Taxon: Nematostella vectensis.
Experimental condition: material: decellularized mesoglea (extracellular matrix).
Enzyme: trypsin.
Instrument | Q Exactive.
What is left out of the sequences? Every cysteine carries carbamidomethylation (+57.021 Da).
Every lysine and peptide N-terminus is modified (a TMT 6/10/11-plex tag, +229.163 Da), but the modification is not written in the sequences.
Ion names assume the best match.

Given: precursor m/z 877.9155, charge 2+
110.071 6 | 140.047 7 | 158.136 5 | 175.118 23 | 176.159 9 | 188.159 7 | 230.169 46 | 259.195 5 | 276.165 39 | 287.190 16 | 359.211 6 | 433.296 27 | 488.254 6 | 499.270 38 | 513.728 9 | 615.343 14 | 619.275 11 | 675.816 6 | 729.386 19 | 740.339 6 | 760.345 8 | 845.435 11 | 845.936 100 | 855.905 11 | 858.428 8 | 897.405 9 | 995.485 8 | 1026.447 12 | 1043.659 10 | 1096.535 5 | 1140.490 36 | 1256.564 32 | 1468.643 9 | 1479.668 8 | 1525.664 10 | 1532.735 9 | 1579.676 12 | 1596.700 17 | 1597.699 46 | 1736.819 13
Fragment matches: 175.12: y1, 276.17: y2, 615.34: y5, 729.39: y6, 858.43: y7, 995.49: y8, 1096.54: y9, 1256.56: y10, 1468.64: y12, 287.19: b1, 499.27: b3, 760.35: b5, 897.41: b6, 1026.45: b7, 513.73: b7 2+, 1140.49: b8, 619.28: b9 2+, 675.82: b10 2+, 1479.67: b11, 740.34: b11 2+, 259.20: a1, 110.07: imm H, 230.17: whole tag
Best match: GPDCTHENPLETR 99%
Modified residues: only the fixed ones | Elemental formula: C69[13C]4H116N21[15N]O26S | Calculated monoisotopic mass: 1753.8256 Da | Precursor mass error: -5.2 ppm | Share of listed intensity explained: 55% | Bonds covered: 11 of 12 | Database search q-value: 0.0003 | Protein: Sodium/potassium-transporting ATPase subunit alpha (NEMVEDRAFT_v1g186331, A7S6M1) | Precursor neutral mass: 1753.816 Da